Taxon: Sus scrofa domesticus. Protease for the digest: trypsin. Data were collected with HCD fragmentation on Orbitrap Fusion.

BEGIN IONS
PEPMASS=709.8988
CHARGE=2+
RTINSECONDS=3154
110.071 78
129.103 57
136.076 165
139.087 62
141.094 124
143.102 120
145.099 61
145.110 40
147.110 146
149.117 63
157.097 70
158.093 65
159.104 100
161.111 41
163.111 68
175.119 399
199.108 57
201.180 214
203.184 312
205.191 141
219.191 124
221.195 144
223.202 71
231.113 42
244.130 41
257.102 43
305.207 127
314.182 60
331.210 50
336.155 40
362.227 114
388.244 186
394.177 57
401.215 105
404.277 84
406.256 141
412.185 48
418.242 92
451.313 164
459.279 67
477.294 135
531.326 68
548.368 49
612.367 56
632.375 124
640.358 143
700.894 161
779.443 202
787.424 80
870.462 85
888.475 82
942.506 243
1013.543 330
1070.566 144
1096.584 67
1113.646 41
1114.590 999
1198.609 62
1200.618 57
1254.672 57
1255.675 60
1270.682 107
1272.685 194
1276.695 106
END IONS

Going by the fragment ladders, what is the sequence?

A neutral mass of 1417.783 Da follows from the precursor at m/z 709.8988 with charge 2+.

Reading from the C-terminal end, the y series starts at water plus a proton (19.018):
y1 175.119: +156.101 = R
y(n) 331.210: +156.091 = a gap (could be R, or G + V, in either order)
y(n) 418.242: +87.032 = S
y(n) 531.326: +113.084 = L/I
y(n) 632.375: +101.049 = T
y(n) 779.443: +147.068 = F
y(n) 942.506: +163.063 = Y
y(n) 1013.543: +71.037 = A
From the final y ion to the full peptide (MH+): 405.25 = T with the terminal +304.21

Start at 1.007 (a proton) and follow the b series from the N-terminus:
b2 477.294: +476.287 = a gap (could be A + T, after taking off the terminal +304.21, in either order)
b3 640.358: +163.064 = Y
b4 787.424: +147.066 = F
b5 888.475: +101.051 = T

The steps fix (+304.21)-TAYFTLS[156.091]R, where a mass stands for residues that they leave open. Read L as L or I.

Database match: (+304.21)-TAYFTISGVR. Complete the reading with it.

GV accounts for the 156.091 gap (calc. 156.090).
Peptide mass: 1417.787 Da (calculated).

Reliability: 99%
Ions assigned: {"136.08": "immonium Y", "158.09": "y1-NH3", "175.12": "y1", "244.13": "internal-SGV", "314.18": "y3-NH3", "331.21": "y3", "394.18": "internal-YFT-H2O", "401.22": "y4-NH3", "412.19": "internal-YFT", "418.24": "y4", "477.29": "b2", "531.33": "y5", "612.37": "a3", "632.38": "y6", "640.36": "b3", "700.89": "precursor-H2O^2+", "779.44": "y7", "787.42": "b4", "870.46": "b5-H2O", "888.48": "b5", "942.51": "y8", "1013.54": "y9"}